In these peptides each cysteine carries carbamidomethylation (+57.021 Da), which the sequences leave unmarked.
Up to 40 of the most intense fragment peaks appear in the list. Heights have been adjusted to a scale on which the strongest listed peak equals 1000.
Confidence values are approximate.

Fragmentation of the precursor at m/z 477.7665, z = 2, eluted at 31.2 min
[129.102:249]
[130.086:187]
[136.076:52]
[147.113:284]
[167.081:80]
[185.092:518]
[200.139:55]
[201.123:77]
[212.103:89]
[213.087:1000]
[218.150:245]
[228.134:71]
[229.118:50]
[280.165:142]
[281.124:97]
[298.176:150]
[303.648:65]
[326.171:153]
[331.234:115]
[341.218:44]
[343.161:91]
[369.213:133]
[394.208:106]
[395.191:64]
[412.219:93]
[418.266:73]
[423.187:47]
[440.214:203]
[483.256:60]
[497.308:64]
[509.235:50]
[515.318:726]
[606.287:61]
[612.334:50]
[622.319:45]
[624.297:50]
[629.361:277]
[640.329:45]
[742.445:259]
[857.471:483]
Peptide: PDINPSLAK
ID confidence: almost certain, 99%
PTMs: none
Molecular formula: C42H71N11O14
Error: +0.3 ppm
Intensity explained: 87%
Cleavages seen: 8 of 8
Measured neutral mass: 953.518 Da
Termini: one end was not made by the enzyme
Peak assignments: y1-H2O (129.10), y1-NH3 (130.09), y1 (147.11), a2 (185.09), y2-H2O (200.14), y2-NH3 (201.12), internal-NP (212.10), b2 (213.09), y2 (218.15), internal-IN (228.13), internal-DI (229.12), a3 (298.18), b3 (326.17), y3 (331.23), internal-DIN (343.16), internal-PSLA (369.21), a4 (412.22), y4 (418.27), b4-NH3 (423.19), b4 (440.21), y5-H2O (497.31), y5 (515.32), b6-H2O (606.29), y6-NH3 (612.33), b6 (624.30), y6 (629.36), y7 (742.45), y8 (857.47)

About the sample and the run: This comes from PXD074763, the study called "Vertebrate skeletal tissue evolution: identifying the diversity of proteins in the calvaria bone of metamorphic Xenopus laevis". Sample: Xenopus laevis. The sample: material: calvaria bone (frontoparietal); time: stage NF60 (metamorphic tadpole). Enzyme used for proteolysis: trypsin. Fragmentation was carried out by HCD, with Q Exactive HF-X as the instrument.